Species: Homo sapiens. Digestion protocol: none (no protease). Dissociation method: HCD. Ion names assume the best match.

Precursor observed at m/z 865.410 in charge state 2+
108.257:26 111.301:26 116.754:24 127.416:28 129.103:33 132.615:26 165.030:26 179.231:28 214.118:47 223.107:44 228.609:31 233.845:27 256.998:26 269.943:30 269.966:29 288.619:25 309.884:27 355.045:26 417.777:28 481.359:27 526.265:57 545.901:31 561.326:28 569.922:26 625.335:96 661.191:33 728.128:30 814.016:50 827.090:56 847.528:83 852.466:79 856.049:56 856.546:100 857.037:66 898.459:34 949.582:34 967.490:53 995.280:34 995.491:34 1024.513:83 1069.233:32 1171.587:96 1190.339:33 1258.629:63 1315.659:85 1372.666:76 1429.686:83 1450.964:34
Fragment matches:
- y4, 526.265
- y5 +V, 625.335
- y7 +NL, 852.466
- y8 +D, 967.490
- y9 +G, 1024.513
- y10 +F, 1171.587
- y11 +S, 1258.629
- y12 +G, 1315.659
- y13 +G, 1372.666
- y14 +G, 1429.686
- b3 +VGG, 214.118
- a2, 129.103
Leading candidate: VGGSGGGSFGDNLVTRSY
Match probability: 99%
Other candidates: n/a
Modifications: none | Elemental formula: C73H112N22O27 | Calculated monoisotopic mass: 1728.8067 Da | Explained intensity: 40% | Backbone bonds with an ion: 11 of 17 | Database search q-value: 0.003 | Measured neutral mass: 1728.805 Da | Order taken from the database: V1-G3, N12-L13, T15-Y18